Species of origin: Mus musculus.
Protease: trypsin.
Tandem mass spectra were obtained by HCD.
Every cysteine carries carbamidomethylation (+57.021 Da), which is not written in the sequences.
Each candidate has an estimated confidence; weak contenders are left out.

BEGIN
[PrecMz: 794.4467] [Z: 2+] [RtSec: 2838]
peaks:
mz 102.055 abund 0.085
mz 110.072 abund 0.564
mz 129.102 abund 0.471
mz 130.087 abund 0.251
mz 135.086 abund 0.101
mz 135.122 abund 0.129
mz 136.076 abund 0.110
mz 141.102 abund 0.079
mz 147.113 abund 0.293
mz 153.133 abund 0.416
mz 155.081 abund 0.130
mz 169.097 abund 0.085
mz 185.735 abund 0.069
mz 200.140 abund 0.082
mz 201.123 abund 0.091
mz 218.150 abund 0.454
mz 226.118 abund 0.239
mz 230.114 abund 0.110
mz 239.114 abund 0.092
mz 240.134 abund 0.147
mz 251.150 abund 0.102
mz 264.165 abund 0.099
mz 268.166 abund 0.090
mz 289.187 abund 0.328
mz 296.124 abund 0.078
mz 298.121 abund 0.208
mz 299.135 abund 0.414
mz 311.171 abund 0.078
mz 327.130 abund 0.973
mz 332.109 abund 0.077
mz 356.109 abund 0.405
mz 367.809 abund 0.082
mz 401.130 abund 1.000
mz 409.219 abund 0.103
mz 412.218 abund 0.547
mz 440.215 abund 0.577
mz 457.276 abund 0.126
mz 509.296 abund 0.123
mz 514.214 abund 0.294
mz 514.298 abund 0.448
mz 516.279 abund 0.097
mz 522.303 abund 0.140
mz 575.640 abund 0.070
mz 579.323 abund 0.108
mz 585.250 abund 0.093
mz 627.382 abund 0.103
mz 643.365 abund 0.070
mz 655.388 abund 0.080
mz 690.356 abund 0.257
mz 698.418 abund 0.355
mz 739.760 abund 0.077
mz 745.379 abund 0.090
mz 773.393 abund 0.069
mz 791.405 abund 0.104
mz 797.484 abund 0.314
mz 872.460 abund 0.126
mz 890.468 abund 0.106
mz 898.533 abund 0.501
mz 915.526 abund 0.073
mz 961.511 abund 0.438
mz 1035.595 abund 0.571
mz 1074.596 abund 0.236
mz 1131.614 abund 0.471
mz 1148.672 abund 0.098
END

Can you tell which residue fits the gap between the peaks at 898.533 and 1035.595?
Measured gap 137.062 versus residue mass 137.059: a match to histidine (H).

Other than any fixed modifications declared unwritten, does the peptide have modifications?
Yes, it bears cyclisation to pyroglutamate on the N-terminus.

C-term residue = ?
The residue is lysine (K).

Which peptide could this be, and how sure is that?
(pyro)-QSGAIIHTVALGPAAAK
P(correct): 99%

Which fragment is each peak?
110.072 -> imm(H); 129.102 -> y1-H2O; 130.087 -> y1-NH3; 141.102 -> internal-PA-CO; 147.113 -> y1; 155.081 -> internal-GP; 169.097 -> internal-PA; 200.140 -> y2-H2O; 201.123 -> y2-NH3; 218.150 -> y2; 226.118 -> internal-GPA; 239.114 -> internal-HT; 240.134 -> internal-PAA; 251.150 -> internal-IH; 268.166 -> internal-LGP; 289.187 -> y3; 299.135 -> a4; 311.171 -> internal-PAAA; 327.130 -> b4; 409.219 -> internal-HTVA; 412.218 -> a5; 440.215 -> b5; 457.276 -> y5; 509.296 -> y11-H2O^2+; 514.298 -> y6; 627.382 -> y7; 690.356 -> b7; 698.418 -> y8; 773.393 -> b8-H2O; 791.405 -> b8; 797.484 -> y9; 872.460 -> b9-H2O; 890.468 -> b9; 898.533 -> y10; 961.511 -> b10; 1035.595 -> y11; 1074.596 -> b11; 1131.614 -> b12; 1148.672 -> y12

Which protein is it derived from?
Calcium-activated chloride channel regulator 1 (Clca1, Q9D7Z6), residues 428 to 444.

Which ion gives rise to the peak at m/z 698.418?
Identity of m/z 698.418: y8 - the last 8 residues (ALGPAAAK), charge 1+.

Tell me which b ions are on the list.
b4, b5, b7, b8, b9, b10, b11 and b12.